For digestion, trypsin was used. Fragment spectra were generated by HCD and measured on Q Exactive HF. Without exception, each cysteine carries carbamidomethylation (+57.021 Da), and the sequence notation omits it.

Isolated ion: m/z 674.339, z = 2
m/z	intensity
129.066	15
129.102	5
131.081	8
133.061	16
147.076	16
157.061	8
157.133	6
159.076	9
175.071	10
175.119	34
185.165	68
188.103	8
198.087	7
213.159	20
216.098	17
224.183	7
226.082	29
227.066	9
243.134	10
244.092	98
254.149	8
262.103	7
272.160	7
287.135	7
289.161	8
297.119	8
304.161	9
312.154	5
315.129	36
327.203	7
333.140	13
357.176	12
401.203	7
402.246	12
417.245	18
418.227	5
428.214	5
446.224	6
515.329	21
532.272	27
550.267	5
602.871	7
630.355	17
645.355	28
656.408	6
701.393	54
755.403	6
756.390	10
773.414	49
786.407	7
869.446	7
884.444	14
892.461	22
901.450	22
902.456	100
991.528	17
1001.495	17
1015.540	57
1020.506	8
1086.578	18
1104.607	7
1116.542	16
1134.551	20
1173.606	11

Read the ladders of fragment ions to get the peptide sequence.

Precursor m/z 674.339 at 2+ works out to 1346.663 Da neutral mass.

For the y series, read from the C-terminus and start from water plus a proton (19.018):
y1 175.119: +156.101 = R
y2 304.161: +129.042 = E
y3 417.245: +113.084 = L/I
y4 532.272: +115.027 = D
y5 645.355: +113.083 = L/I
y6 773.414: +128.059 = Q
y7 902.456: +129.042 = E
y8 1015.540: +113.084 = L/I
y9 1086.578: +71.038 = A
y10 1173.606: +87.028 = S
Step from the final y ion to the whole peptide (MH+): 174.06 = a gap consistent with S + S

b ions read from the N-terminal end; the starting point is a proton (1.007):
b2 175.071: +174.064 = a gap consistent with S + S
b3 262.103: +87.032 = S
b4 333.140: +71.037 = A
b5 446.224: +113.084 = L/I

The steps fix [174.064]SALEQLDLER, where a mass stands for residues that they leave open. Each L may be isoleucine.

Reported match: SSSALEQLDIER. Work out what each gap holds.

SS weighs 174.064, for the gap of 174.064.
Peptide mass: 1346.668 Da (calculated).

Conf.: 0.99
Peak assignments: 175.12 y1; 304.16 y2; 417.25 y3; 532.27 y4; 645.36 y5; 773.41 y6; 902.46 y7; 1015.54 y8; 1086.58 y9; 1173.61 y10; 175.07 b2; 262.10 b3; 333.14 b4; 446.22 b5; 287.14 y2-NH3; 755.40 y6-H2O; 756.39 y6-NH3; 884.44 y7-H2O; 157.06 b2-H2O; 244.09 b3-H2O; 315.13 b4-H2O; 428.21 b5-H2O; 147.08 a2; 418.23 a5; 131.08 int(SA-CO); 159.08 int(SA); 243.13 int(LE); 254.15 int(SAL-H2O); 272.16 int(SAL); 357.18 int(QLD); 401.20 int(SALE)